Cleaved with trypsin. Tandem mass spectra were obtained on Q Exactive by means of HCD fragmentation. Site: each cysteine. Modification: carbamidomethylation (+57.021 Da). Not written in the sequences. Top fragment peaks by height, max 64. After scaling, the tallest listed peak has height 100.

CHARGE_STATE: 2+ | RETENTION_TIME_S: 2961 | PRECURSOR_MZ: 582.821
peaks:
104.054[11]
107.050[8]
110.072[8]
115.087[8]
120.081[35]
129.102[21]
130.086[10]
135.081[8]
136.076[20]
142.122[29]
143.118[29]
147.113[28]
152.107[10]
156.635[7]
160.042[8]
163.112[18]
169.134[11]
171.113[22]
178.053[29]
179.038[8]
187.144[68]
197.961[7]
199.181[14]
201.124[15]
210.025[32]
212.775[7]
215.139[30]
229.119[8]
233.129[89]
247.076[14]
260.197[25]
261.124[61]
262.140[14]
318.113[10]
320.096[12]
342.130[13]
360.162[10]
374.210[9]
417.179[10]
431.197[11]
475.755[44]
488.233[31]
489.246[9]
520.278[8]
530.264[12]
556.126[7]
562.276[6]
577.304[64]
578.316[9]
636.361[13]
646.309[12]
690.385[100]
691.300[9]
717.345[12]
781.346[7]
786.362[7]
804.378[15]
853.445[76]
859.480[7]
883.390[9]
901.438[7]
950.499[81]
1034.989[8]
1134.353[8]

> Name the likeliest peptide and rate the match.
1) LTPYIGMELK, probability 0.99

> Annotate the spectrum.
y1 147.113, y2 260.197, y4 520.278, y5 577.304, y6 690.385, y7 853.445, y8 950.499, y8²⁺ 475.755, b2 215.139, y1-H2O 129.102, y1-NH3 130.086, a2 187.144, internal IG-CO 143.118, internal IG 171.113, internal PY-CO 233.129, internal PY 261.124, internal GME 318.113, internal PYI 374.210, internal IGME 431.197, imm. M 104.054, imm. Y 136.076

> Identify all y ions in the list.
y1, y2, y4, y5, y6, y7 and y8.